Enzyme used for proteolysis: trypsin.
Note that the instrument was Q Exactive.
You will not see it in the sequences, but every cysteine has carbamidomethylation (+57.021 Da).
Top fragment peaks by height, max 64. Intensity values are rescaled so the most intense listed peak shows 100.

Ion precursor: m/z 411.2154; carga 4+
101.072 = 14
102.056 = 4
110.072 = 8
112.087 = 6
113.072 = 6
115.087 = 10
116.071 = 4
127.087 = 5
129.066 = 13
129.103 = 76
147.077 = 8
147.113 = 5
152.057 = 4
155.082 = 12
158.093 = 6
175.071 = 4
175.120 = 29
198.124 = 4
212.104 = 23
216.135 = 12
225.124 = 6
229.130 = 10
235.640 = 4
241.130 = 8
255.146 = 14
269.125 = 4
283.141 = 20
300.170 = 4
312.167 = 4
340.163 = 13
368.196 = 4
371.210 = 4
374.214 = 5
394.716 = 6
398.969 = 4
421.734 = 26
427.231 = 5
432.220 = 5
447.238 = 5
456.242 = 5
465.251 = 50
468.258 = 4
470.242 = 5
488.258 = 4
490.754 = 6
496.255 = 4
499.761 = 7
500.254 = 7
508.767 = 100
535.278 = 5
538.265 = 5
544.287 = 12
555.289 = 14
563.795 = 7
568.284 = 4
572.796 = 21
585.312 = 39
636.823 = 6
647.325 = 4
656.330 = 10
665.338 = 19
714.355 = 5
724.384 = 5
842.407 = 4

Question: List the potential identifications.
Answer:
* SKPGGAGASSTRPNAQR | 0.98

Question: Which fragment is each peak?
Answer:
  101.072 immonium Q
  112.087 immonium R-NH3
  127.087 internal PG-CO
  129.066 internal GA
  147.077 internal SS-CO
  155.082 internal PG
  158.093 y1-NH3
  175.071 internal SS
  175.120 y1
  198.124 b2-H2O
  212.104 internal PN
  216.135 b2
  283.141 internal PNA
  340.163 internal PGGAG
  371.210 y6^2+
  374.214 y3
  421.734 y7^2+
  427.231 b5
  432.220 internal SSTR
  456.242 y8-H2O^2+
  465.251 y8^2+
  488.258 y4
  499.761 y9-H2O^2+
  500.254 y9-NH3^2+
  508.767 y9^2+
  535.278 y10-H2O^2+
  538.265 b7-NH3
  544.287 y10^2+
  555.289 b7
  563.795 y11-H2O^2+
  568.284 y5-NH3
  572.796 y11^2+
  585.312 y5
  636.823 y13^2+
  656.330 y14-H2O^2+
  665.338 y14^2+
  724.384 y6-NH3

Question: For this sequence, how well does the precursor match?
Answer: Referenced to the computed m/z of 411.2158, the error is -1.1 ppm.

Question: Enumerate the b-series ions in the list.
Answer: b2, b5 and b7.

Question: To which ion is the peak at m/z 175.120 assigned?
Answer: Peak m/z 175.120 -> y1: the last residue (R), charge 1+.